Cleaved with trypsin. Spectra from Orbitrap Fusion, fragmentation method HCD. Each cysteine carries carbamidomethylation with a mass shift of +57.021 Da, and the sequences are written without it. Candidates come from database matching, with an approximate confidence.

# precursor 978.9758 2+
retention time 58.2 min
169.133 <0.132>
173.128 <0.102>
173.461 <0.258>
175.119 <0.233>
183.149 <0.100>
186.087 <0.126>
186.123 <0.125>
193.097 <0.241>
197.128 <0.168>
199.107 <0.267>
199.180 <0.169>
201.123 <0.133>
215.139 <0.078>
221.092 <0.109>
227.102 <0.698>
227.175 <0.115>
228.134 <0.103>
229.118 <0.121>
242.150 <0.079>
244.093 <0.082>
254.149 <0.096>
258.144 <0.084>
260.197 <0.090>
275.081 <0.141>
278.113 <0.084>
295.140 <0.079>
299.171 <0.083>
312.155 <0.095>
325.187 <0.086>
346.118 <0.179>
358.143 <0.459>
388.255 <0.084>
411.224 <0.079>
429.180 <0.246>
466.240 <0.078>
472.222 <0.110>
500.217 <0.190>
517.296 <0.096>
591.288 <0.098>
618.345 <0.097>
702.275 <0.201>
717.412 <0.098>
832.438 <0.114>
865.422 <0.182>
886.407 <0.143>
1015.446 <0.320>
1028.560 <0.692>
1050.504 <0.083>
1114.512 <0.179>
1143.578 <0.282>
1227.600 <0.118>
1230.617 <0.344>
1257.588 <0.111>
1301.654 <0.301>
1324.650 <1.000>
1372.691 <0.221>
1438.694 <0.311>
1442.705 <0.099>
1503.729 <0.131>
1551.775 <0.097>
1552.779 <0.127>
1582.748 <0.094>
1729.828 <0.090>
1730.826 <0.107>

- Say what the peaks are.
  175.119: y1 | 466.240: y4 | 886.407: y7 | 1015.446: y8 | 1114.512: y9 | 1227.600: y10 | 1324.650: y11 | 1438.694: y12 | 1551.775: y13 | 221.092: b2 | 278.113: b3 | 193.097: a2 | 299.171: internal-GQL | 325.187: internal-LNP | 1552.779: y13 M+1

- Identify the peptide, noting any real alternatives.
  GYGQLNPLVEYQEAGYR
Chance of being right: 99%

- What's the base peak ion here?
  The ion at m/z 1324.650 is y11, corresponding to the last 11 residues (PLVEYQEAGYR), charge 1+.

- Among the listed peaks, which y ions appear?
  y1, y4, y7, y8, y9, y10, y11, y12 and y13.

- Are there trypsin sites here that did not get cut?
  None.